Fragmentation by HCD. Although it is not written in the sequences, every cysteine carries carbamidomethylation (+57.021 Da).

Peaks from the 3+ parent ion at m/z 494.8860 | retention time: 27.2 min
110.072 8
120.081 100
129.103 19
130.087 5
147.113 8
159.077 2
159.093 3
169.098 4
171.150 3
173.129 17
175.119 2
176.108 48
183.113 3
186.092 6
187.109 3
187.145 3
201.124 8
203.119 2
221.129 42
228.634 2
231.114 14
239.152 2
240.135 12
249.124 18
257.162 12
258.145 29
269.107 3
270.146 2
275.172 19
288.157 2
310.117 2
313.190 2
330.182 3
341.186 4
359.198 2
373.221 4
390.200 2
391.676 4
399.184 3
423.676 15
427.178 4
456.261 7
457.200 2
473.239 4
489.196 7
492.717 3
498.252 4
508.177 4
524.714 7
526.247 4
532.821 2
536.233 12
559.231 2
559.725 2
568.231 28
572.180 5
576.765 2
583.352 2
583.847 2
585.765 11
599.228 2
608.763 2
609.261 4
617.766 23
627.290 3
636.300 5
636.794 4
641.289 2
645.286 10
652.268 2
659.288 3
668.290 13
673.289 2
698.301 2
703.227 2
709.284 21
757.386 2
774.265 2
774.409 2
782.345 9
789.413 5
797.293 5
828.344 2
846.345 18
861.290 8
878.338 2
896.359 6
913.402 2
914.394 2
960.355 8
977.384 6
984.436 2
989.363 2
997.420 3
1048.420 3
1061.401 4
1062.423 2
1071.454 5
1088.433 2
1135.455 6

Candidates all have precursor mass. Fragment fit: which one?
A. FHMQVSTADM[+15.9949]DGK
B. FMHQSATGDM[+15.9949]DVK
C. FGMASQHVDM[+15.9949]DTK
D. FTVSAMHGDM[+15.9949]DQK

D, which is FTVSAMHGDM[+15.9949]DQK. Matched fragment ions of the b and y series: 3 for A, 2 for B, 2 for C and 16 for D.

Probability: 99%
Assignments:
147.113 y1+
275.172 y2+
390.200 y3+
652.268 y5+
709.284 y6+
846.345 y7+
423.676 y7++
977.384 y8+
489.196 y8++
1048.420 y9+
524.714 y9++
1135.455 y10+
568.231 y10++
617.766 y11++
668.290 y12++
249.124 b2+
129.103 y1-H2O+
130.087 y1-NH3+
257.162 y2-H2O+
258.145 y2-NH3+
473.239 y4-CH4SO+
645.286 y6-CH4SO+
782.345 y7-CH4SO+
391.676 y7-CH4SO++
960.355 y8-NH3+
457.200 y8-CH4SO++
492.717 y9-CH4SO++
1071.454 y10-CH4SO+
536.233 y10-CH4SO++
559.231 y10-H2O++
585.765 y11-CH4SO++
608.763 y11-H2O++
659.288 y12-H2O++
231.114 b2-H2O+
330.182 b3-H2O+
221.129 a2+
159.077 SA internal
169.098 VS-H2O internal
173.129 TV-CO internal
183.113 TV-H2O internal
187.109 VS internal
201.124 TV internal
269.107 MH internal
270.146 TVS-H2O internal
288.157 TVS internal
310.117 HGD internal
427.178 SAMH internal
110.072 Imm-H
120.081 Imm-F